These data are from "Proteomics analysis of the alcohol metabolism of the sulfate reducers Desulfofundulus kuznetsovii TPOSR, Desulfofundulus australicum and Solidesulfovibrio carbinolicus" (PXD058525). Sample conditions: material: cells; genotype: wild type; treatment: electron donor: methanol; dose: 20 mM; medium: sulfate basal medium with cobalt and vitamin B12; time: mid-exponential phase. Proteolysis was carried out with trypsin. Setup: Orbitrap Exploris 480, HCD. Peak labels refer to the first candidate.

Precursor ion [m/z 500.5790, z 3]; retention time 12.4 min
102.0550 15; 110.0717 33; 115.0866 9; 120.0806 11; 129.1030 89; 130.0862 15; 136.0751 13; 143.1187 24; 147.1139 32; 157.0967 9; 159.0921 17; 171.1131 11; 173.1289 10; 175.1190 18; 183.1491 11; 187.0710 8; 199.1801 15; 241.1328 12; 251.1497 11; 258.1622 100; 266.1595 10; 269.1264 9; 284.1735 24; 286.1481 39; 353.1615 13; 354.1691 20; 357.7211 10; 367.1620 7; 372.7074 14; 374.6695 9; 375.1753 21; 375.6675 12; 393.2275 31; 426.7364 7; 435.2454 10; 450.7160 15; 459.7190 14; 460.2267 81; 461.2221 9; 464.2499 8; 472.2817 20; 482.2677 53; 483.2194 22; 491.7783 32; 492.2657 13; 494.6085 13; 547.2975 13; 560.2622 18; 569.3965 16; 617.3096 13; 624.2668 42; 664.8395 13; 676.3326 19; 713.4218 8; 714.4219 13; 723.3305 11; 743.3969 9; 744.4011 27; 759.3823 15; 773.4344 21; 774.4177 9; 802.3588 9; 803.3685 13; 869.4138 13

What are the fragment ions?
mz,ion
129.10,y1-H2O
624.27,y6
110.07,immonium H
147.11,y1
393.23,b4
676.33,b7
560.26,y6-CH4SO
130.09,y1-NH3
759.38,b8-H2O
102.06,immonium E
353.16,y7-H2O^2
547.30,b6
251.15,b2
723.33,y7

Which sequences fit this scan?
HIAAPGETVSDM(+15.99)GAK [99%]

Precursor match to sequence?
Error in ppm: +4.4 (calculated m/z 500.5768).